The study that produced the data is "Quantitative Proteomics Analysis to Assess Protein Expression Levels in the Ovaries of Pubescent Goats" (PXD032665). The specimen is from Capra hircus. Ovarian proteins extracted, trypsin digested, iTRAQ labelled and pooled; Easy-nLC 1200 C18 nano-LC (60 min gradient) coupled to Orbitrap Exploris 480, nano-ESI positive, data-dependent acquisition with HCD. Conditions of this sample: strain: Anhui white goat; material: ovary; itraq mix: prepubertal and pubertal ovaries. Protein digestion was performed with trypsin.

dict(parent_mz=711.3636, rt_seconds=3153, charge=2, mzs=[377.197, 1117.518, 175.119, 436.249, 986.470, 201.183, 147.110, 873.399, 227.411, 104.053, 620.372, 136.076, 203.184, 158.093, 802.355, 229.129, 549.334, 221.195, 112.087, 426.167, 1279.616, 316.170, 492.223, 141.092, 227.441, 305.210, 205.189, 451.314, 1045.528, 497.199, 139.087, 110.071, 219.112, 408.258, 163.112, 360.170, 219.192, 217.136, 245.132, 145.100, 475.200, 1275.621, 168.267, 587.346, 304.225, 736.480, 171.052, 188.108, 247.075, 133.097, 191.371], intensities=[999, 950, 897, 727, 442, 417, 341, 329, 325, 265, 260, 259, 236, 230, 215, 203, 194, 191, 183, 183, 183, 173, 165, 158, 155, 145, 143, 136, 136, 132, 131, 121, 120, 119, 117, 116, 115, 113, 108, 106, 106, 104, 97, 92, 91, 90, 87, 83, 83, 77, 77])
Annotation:
* 104.053 = imm(M)
* 112.087 = imm(R-NH3)
* 136.076 = imm(Y)
* 158.093 = y1-NH3
* 175.119 = y1
* 219.112 = int. AF
* 229.129 = y2-NH3
* 247.075 = int. DM
* 305.210 = cleaved tag
* 360.170 = y3-NH3
* 377.197 = y3
* 408.258 = a1
* 426.167 = int. FYD
* 436.249 = b1
* 475.200 = y4-NH3
* 492.223 = y4
* 497.199 = int. AFYD
* 549.334 = b2
* 620.372 = b3
* 802.355 = y6
* 873.399 = y7
* 986.470 = y8
* 1045.528 = b6
Top hit: [iTRAQ8plex]-MIAFYDMAR
Confidence: 0.99
Molecular formula: C57[13C]7H100N15[15N]O16S2 | Monoisotopic mass: 1420.7150 Da | Intensity explained: 56% | Bonds covered: 6 of 8 | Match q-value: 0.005 | Termini: one end was not made by the enzyme